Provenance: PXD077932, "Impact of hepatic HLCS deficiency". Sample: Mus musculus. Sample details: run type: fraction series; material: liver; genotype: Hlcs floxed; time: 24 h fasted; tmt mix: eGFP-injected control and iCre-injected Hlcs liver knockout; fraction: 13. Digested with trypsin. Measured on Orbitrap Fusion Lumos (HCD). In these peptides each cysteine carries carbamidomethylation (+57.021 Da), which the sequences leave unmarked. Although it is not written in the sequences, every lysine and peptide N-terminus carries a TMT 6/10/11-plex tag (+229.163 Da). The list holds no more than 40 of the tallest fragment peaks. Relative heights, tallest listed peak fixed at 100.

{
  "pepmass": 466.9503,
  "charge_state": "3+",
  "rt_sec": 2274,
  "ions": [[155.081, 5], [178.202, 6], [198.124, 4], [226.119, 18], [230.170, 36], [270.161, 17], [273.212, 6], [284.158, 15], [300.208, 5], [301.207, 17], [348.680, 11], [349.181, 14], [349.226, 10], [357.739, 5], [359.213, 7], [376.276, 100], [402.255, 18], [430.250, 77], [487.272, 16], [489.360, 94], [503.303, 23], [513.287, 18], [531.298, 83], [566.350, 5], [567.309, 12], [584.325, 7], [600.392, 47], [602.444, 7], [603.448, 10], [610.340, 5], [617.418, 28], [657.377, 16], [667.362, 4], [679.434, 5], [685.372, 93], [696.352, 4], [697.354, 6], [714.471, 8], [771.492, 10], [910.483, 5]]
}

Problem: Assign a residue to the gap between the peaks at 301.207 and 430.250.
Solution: A gap of 129.043 fits glutamate (E), residue mass 129.043.

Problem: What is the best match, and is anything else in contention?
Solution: AETPGPQIK [0.99]

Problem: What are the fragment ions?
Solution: 155.081 int PG, 198.124 int PQ-CO, 226.119 int PQ, 230.170 whole tag, 273.212 a(1), 301.207 b(1), 349.226 y(4)-NH3²⁺, 357.739 y(4)²⁺, 376.276 y(1), 402.255 a(2), 430.250 b(2), 489.360 y(2), 503.303 a(3), 513.287 b(3)-H2O, 531.298 b(3), 600.392 y(3)-NH3, 610.340 b(4)-H2O, 617.418 y(3), 657.377 a(5), 667.362 b(5)-H2O, 685.372 b(5), 714.471 y(4), 771.492 y(5), 910.483 b(7)

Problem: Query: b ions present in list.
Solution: b1, b2, b3, b5 and b7.

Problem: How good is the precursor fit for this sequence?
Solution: theoretical_mz=466.9501; error=+0.5 ppm.

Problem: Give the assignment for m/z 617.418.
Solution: m/z 617.418 = y(3); the last 3 residues (QIK), charge 1+.

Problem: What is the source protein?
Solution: Nuclear migration protein nudC (Nudc, O35685), residues 97 to 105.